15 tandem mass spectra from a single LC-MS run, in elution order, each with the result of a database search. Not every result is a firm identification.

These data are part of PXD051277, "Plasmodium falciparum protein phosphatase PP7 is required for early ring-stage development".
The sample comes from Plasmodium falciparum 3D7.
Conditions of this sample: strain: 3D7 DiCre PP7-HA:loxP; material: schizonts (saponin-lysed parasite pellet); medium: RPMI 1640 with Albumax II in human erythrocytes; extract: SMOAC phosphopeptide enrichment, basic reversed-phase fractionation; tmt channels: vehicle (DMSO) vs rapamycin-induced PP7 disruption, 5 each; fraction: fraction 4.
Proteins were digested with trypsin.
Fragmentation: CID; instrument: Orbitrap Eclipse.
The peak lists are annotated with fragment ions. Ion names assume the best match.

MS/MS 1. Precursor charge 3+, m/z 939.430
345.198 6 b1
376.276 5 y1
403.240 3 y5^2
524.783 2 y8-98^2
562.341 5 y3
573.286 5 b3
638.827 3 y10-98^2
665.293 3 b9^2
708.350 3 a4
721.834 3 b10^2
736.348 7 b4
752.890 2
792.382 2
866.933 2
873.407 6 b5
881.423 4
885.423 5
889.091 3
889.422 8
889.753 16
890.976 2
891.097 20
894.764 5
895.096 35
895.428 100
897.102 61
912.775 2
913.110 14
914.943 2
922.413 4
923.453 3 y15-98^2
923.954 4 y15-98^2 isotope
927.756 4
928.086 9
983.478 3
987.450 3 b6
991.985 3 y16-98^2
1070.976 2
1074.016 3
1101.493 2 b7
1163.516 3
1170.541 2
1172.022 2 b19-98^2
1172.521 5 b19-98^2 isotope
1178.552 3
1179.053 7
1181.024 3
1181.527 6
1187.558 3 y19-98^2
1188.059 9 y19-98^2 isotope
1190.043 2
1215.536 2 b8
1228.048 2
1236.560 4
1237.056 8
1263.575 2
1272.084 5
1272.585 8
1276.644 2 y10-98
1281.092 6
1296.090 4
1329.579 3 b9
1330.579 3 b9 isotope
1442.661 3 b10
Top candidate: [TMT6plex]-DNNYHNNNNINNSSS[Phospho]SRGEK[TMT6plex]
Match probability: 40%
Other possibilities: [TMT6plex]-DNNYHNNNNINNSS[Phospho]SSRGEK[TMT6plex] (prob. 25%); [TMT6plex]-DNNYHNNNNINNS[Phospho]SSSRGEK[TMT6plex] (prob. 20%); [TMT6plex]-DNNYHNNNNINNSSSS[Phospho]RGEK[TMT6plex] (prob. 10%)
The peaks do not settle the modification site.

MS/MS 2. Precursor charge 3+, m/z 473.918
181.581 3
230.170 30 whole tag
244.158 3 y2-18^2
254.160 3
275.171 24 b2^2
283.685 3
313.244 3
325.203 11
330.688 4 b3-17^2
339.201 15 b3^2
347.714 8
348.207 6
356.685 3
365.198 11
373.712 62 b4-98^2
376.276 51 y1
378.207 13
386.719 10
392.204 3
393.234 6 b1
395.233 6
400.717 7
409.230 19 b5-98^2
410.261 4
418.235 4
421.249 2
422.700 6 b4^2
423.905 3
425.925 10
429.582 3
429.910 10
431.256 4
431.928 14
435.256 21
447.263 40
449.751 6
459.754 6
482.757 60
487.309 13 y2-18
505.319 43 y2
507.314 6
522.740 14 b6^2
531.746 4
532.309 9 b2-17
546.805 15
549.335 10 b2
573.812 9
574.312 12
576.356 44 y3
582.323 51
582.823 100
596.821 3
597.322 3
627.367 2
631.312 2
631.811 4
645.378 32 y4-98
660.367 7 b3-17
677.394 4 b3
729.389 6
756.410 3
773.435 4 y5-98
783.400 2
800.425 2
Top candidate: [TMT6plex]-YRQS[Phospho]AEK[TMT6plex]
Match probability: 99%

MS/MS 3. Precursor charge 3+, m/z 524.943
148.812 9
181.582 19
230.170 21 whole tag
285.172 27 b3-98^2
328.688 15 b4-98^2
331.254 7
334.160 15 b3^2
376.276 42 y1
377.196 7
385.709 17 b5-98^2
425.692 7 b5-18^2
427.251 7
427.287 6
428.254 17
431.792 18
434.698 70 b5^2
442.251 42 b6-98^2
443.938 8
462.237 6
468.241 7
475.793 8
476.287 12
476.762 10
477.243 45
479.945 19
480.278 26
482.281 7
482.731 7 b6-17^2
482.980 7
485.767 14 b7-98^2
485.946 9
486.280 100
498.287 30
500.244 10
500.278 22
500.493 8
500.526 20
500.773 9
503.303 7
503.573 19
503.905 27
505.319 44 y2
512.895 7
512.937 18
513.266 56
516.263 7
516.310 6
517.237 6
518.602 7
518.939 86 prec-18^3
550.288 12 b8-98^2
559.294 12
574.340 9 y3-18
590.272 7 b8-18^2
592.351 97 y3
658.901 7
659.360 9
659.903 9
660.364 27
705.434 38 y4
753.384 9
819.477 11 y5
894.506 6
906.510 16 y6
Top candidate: [TMT6plex]-RNS[Phospho]SNLSEK[TMT6plex]
Match probability: 99%

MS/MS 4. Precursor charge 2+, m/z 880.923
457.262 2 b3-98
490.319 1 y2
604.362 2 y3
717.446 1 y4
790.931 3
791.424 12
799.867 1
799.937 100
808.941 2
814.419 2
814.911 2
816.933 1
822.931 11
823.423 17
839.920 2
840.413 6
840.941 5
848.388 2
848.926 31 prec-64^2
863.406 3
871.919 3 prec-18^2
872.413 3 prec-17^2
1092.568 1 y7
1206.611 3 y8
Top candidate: [TMT6plex]-S[Phospho]ASNNNM[Oxidation]INNK[TMT6plex]
Match probability: 45%
Other possibilities: [TMT6plex]-SAS[Phospho]NNNM[Oxidation]INNK[TMT6plex] (prob. 40%)
The peaks do not settle the modification site.

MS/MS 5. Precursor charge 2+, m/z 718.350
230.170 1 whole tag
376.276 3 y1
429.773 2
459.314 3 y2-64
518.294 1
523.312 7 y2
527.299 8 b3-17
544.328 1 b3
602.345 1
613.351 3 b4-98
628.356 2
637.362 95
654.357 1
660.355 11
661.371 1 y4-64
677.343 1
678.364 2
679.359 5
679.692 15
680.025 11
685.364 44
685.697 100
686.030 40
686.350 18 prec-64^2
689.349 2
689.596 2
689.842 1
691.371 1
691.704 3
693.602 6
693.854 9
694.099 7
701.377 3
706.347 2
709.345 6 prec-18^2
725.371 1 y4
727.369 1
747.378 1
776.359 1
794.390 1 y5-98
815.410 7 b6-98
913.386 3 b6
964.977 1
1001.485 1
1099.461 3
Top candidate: [TMT6plex]-SNIS[Phospho]SDM[Oxidation]K[TMT6plex]
Match probability: 90%

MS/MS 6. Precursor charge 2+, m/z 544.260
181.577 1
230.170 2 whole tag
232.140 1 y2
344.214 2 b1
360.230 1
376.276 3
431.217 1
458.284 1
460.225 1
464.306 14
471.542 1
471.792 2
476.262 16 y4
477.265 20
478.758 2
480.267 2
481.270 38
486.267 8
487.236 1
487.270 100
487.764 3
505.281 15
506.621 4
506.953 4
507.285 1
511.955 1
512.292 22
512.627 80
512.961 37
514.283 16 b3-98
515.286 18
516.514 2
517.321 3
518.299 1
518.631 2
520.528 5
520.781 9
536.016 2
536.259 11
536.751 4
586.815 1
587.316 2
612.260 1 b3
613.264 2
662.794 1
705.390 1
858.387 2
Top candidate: [TMT6plex]-NST[Phospho]PFGR
Match probability: 50%
Other possibilities: [TMT6plex]-NS[Phospho]TPFGR (prob. 35%)
The peaks do not settle the modification site.

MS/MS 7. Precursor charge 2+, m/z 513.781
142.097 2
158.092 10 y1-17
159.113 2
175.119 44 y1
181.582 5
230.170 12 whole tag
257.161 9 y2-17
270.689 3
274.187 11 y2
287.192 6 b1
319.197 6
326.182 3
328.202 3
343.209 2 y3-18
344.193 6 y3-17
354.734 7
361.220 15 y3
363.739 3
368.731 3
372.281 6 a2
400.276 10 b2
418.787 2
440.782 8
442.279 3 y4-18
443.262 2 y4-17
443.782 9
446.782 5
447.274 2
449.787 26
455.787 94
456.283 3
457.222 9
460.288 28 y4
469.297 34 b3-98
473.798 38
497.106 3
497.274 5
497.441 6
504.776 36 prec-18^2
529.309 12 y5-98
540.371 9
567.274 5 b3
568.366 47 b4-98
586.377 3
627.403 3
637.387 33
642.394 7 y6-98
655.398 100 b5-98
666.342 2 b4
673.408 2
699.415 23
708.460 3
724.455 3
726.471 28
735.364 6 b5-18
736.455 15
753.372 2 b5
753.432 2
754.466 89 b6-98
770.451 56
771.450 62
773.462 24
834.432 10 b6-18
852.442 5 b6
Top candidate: [TMT6plex]-GIS[Phospho]VSVR
Match probability: 99%

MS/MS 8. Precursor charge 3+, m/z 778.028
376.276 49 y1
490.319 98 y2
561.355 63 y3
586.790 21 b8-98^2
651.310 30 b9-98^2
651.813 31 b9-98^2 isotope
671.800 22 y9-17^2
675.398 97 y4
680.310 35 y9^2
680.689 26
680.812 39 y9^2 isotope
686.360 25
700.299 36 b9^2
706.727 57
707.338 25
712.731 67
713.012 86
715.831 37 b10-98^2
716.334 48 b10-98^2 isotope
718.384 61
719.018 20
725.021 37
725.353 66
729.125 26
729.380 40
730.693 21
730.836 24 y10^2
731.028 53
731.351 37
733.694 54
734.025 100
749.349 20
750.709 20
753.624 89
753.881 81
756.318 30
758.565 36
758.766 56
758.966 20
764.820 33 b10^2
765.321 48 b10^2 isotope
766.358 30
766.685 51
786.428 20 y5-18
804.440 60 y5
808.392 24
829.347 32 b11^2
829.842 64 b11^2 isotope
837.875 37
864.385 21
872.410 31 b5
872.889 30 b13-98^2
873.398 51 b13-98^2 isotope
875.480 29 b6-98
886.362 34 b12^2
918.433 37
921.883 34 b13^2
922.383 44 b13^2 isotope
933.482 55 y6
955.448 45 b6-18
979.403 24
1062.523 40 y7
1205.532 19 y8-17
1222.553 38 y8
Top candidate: [TMT6plex]-T[Phospho]SFNITHC[Carbamidomethyl]EEENANK[TMT6plex]
Match probability: 60%
Other possibilities: [TMT6plex]-TS[Phospho]FNITHC[Carbamidomethyl]EEENANK[TMT6plex] (prob. 40%)
The peaks do not settle the modification site.

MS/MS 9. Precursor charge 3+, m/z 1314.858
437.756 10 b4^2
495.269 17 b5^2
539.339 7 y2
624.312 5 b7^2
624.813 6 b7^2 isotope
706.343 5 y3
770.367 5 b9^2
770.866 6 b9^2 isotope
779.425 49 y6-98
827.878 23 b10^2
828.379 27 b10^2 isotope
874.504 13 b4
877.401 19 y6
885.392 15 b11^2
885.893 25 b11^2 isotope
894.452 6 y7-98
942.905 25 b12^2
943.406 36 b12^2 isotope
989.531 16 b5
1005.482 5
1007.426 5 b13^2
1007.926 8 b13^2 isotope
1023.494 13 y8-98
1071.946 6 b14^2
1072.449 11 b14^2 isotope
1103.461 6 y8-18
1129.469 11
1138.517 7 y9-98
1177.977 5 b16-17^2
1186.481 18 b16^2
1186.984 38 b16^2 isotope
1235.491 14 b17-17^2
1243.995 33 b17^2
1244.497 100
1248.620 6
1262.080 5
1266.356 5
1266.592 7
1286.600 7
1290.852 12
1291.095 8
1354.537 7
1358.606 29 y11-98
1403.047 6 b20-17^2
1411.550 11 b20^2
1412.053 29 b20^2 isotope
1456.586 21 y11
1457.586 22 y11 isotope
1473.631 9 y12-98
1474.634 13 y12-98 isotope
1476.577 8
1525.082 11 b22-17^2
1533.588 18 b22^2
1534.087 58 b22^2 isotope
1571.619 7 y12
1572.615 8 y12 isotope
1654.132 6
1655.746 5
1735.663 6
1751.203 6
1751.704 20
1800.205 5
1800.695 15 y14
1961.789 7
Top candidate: [TMT6plex]-DK[TMT6plex]GDDEEYEDDDEENDDGYDEDGGGS[Phospho]YK[TMT6plex]
Match probability: 95%

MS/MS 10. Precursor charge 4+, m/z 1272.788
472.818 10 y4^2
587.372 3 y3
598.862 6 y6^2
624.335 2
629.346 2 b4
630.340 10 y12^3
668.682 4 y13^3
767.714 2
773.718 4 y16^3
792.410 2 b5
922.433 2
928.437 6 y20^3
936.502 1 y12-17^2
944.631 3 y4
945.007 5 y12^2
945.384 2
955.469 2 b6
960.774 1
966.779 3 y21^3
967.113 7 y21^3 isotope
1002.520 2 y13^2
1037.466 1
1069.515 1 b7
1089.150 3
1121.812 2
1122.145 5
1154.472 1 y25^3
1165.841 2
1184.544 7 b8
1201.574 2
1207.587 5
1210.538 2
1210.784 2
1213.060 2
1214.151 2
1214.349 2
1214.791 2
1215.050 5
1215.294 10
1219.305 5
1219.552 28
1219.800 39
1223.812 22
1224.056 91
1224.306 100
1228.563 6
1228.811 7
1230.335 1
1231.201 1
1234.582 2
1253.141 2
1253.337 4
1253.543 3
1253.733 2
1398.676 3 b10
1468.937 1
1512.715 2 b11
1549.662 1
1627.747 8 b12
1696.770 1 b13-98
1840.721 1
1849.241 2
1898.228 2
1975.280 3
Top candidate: [TMT6plex]-DGNIYYNDTINDS[Phospho]S[Phospho]NDDYGEDEADDGYNSRDHDK[TMT6plex]PNK[TMT6plex]
Match probability: 80%
Other possibilities: [TMT6plex]-DGNIYYNDTINDS[Phospho]SNDDY[Phospho]GEDEADDGYNSRDHDK[TMT6plex]PNK[TMT6plex] (prob. 5%)
The peaks do not settle the modification site.

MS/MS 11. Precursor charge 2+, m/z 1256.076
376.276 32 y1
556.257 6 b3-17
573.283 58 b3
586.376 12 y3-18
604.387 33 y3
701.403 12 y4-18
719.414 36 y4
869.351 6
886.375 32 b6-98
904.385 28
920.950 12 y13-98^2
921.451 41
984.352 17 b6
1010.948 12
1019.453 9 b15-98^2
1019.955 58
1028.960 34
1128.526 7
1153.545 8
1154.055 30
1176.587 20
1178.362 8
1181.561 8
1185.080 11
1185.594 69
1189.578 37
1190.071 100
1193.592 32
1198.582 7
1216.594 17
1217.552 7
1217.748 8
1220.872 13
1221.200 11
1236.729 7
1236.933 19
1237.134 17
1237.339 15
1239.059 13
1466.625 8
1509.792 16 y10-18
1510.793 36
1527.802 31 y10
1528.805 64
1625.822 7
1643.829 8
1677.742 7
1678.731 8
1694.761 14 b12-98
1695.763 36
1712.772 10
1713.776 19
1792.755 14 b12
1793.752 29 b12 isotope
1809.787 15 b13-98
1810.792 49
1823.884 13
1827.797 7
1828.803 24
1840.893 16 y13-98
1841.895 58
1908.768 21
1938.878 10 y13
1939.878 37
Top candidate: [TMT6plex]-NNDS[Phospho]EDNFLRYDDIDK[TMT6plex]
Match probability: 90%

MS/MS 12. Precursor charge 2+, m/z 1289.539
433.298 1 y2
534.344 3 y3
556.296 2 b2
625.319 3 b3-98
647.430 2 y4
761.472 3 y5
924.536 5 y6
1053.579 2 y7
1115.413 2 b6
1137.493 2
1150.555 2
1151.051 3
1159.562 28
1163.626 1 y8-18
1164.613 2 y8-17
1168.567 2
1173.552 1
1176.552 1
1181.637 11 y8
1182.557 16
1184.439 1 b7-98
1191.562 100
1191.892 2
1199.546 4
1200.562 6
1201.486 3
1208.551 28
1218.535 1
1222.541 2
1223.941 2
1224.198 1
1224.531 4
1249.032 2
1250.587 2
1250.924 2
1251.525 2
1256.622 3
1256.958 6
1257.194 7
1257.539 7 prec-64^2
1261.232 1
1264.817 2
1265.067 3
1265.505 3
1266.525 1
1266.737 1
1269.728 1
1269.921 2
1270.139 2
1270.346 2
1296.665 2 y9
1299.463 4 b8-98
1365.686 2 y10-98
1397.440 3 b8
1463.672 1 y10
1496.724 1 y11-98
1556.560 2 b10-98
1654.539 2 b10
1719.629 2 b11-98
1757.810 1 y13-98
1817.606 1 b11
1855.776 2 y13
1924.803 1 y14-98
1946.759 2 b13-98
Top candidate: [TMT6plex]-YYS[Phospho]NM[Oxidation]MS[Phospho]DQEYNITGK[TMT6plex]
Match probability: 90%
Other possibilities: [TMT6plex]-YYS[Phospho]NMM[Oxidation]S[Phospho]DQEYNITGK[TMT6plex] (prob. 10%)
The peaks do not settle the modification site.

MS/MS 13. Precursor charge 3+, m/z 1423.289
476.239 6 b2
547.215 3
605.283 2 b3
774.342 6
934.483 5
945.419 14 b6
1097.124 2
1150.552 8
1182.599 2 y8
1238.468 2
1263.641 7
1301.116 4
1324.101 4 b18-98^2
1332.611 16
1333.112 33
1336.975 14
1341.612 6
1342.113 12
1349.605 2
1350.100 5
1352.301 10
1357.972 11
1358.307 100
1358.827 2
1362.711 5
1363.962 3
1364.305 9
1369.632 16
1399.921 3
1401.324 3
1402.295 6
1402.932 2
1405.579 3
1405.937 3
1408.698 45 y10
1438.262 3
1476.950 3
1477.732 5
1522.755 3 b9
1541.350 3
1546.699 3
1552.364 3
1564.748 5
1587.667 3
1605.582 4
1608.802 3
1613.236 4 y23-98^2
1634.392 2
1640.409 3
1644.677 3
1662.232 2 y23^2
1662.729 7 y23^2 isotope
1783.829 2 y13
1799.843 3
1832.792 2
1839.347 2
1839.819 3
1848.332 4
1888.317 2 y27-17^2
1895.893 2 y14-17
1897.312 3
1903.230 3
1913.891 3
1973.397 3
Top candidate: [TMT6plex]-MDEPQDYGK[TMT6plex]S[Phospho]NS[Phospho]RNDEM[Oxidation]LDPEASFWGEEK[TMT6plex]
Match probability: 85%

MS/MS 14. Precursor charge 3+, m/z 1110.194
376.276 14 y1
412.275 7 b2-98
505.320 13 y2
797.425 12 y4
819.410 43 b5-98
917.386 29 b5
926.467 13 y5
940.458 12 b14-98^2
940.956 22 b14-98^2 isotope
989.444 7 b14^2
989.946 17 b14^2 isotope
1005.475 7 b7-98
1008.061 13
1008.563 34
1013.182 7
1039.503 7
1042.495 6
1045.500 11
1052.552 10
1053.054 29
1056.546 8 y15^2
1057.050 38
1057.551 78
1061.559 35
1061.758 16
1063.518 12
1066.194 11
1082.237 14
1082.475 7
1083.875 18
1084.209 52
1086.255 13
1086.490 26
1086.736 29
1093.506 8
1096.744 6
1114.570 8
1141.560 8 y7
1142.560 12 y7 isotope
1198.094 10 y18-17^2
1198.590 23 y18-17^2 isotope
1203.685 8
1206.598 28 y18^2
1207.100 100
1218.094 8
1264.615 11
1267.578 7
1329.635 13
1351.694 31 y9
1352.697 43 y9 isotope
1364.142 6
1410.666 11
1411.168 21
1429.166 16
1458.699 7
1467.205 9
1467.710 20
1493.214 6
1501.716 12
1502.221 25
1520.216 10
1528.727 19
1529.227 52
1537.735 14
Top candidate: [TMT6plex]-S[Phospho]LYEDGENFITRNEPITNEYEEK[TMT6plex]
Match probability: 90%

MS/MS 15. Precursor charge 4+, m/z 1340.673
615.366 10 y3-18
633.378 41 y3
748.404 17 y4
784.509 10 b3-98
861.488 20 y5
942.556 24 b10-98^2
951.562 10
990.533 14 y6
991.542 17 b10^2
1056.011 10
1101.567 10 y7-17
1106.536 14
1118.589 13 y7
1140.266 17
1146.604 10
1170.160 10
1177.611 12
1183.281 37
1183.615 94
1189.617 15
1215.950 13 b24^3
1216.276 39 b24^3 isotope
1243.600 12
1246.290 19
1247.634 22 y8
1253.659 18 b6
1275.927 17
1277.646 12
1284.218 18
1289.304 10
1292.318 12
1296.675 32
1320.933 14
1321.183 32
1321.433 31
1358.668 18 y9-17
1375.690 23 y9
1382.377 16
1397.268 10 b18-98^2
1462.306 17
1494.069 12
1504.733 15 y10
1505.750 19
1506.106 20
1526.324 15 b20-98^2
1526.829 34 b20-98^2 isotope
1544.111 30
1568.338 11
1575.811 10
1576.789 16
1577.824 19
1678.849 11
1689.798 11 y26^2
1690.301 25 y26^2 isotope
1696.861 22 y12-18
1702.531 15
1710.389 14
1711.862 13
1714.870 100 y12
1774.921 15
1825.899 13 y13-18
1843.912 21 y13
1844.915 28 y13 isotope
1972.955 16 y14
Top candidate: [TMT6plex]-K[TMT6plex]QS[Phospho]EEIIEEK[TMT6plex]PEEVVEQVEETHEEPLEQEQELDEQK[TMT6plex]
Match probability: 90%